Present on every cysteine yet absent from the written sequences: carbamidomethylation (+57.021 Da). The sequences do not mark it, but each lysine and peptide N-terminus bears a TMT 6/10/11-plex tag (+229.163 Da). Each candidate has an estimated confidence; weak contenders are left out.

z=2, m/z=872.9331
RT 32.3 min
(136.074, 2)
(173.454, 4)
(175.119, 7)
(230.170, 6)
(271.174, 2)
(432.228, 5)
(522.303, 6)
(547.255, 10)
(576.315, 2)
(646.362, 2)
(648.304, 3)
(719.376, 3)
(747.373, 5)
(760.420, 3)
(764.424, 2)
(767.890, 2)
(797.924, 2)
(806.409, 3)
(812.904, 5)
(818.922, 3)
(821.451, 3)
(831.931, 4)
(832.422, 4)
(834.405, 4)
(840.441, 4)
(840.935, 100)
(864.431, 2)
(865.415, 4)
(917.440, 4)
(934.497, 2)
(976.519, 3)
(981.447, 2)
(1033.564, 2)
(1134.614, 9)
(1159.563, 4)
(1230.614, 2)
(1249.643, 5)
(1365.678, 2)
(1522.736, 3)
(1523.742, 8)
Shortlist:
1. SDDTVSM(+15.99)IEAYLR | 99%
Modifications: oxidation on M7; Elemental formula: C71[13C]4H122N17[15N]O27S; Precursor error: -2.0 ppm; Matched intensity: 75%; Cleavages seen: 8 of 12; Species: Arabidopsis thaliana; Observed mass: 1743.852 Da; Residues whose order the peaks leave open: S1-D2, I8-E9, A10-L12
Fragment assignments:
mz,ion
840.935,parent-CH4SO++
547.255,b3
1134.614,y10-CH4SO
175.119,y1
230.170,cleaved tag
522.303,y4
747.373,b5
432.228,b2
1249.643,y11-CH4SO
917.440,b7-CH4SO
834.405,b6
1159.563,b9-CH4SO
648.304,b4
719.376,a5
806.409,a6
764.424,y6
1033.564,y9-CH4SO
934.497,y8-CH4SO
981.447,b7
136.074,Y immonium
271.174,y2-NH3

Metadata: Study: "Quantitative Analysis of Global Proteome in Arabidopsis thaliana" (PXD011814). Taxonomy: Arabidopsis thaliana. Digestion was done with trypsin. How were the spectra acquired? On Q Exactive, using HCD.